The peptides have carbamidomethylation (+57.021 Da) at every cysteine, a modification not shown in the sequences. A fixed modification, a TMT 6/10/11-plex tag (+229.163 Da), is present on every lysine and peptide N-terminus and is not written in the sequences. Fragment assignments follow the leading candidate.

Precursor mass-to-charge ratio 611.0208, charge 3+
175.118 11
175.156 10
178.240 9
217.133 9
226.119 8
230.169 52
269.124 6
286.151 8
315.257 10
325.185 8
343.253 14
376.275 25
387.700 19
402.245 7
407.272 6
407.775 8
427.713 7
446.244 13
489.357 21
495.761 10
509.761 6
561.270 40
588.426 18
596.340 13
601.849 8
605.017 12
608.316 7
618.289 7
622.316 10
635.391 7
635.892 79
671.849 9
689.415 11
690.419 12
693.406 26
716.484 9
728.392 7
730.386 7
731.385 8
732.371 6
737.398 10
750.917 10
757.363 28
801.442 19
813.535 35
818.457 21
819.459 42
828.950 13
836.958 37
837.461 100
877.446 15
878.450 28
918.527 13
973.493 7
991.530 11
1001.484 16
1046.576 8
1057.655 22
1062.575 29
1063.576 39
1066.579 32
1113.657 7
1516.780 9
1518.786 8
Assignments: 635.892 y(9)(2+), 230.169 whole tag, 561.270 b(3), 813.535 y(5), 757.363 b(5)-NH3, 693.406 y(10)(2+), 376.275 y(1), 1057.655 y(7), 489.357 y(2), 387.700 b(5)(2+), 588.426 y(3), 1001.484 b(7)-NH3, 446.244 b(2), 605.017 precursor-H2O(3+), 622.316 b(9)(2+), 750.917 y(11)(2+), 716.484 y(4), 671.849 b(10)(2+), 325.185 int PQV, 618.289 b(4), 728.392 b(11)(2+), 427.713 b(6)-NH3(2+), 509.761 b(7)(2+), 407.272 y(5)(2+)
Best hit: TDDGRPFPQVIK
Assignment confidence: 0.99
Modified residues: only the fixed ones | Elemental formula: C77[13C]8H137N19[15N]2O23 | Theoretical neutral mass: 1830.0405 Da | Bond coverage: 10 of 11 | Source protein: Fructose-bisphosphate aldolase (ALDOA, A0ABI7ZTN8) | Protein positions: 167-178 | Measured neutral mass: 1830.041 Da | Order taken from the database: P6-F7

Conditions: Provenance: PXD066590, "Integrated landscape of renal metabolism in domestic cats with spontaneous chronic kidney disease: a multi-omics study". Sample species: Felis catus. Sample conditions: material: kidney medulla. Digestion was done with trypsin. For these measurements the instrument was Orbitrap Fusion Lumos.